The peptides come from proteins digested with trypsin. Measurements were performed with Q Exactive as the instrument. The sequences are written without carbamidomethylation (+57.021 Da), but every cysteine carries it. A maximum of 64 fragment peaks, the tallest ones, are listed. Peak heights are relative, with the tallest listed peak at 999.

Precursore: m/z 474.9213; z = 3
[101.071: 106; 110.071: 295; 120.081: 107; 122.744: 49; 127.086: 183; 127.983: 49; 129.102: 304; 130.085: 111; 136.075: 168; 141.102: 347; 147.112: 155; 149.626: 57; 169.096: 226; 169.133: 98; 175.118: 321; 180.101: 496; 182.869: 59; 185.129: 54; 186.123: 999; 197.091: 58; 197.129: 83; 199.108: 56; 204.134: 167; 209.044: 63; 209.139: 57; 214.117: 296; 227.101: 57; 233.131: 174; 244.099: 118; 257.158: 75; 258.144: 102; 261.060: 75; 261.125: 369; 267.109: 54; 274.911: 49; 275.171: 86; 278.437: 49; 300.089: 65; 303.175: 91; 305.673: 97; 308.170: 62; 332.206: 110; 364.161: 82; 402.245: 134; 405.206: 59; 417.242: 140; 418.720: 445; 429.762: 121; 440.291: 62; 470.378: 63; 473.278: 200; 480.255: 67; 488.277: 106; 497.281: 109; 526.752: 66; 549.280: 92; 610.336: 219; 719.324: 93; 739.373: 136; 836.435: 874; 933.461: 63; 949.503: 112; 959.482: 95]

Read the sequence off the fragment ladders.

The precursor at m/z 474.9213 with charge 3+ has a neutral mass of 1421.742 Da.

Beginning at water plus a proton (19.018), read the y ions from the C-terminus:
y1 175.118: +156.100 = R
y2 303.175: +128.057 = Q
y3 402.245: +99.070 = V
y4 473.278: +71.033 = A
y5 610.336: +137.058 = H
y6 739.373: +129.037 = E
y7 836.435: +97.062 = P
y8 949.503: +113.068 = L/I
What is left from the last y ion to MH+: 473.25 = a gap of unknown composition

From these steps alone: (473.25 Da)LPEHAVQR. L = Leu or Ile.

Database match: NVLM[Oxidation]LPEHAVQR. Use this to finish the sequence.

473.25 = NVLM[Oxidation] (calculated 473.231)
Its calculated mass is 1421.745 Da, and the precursor gives 1421.742.

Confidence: firm
Matched peaks: 101.071 imm. Q, 110.071 imm. H, 175.118 y1, 186.123 a2, 197.091 b2-17, 199.108 PE-28 internal, 214.117 b2, 227.101 PE internal, 233.131 LM[Oxidation]-28 internal, 261.125 LM[Oxidation] internal, 267.109 EH internal, 303.175 y2, 305.673 y5^2+, 308.170 HAV internal, 364.161 PEH internal, 402.245 y3, 418.720 y7^2+, 473.278 y4, 610.336 y5, 739.373 y6, 836.435 y7, 933.461 b8-17, 949.503 y8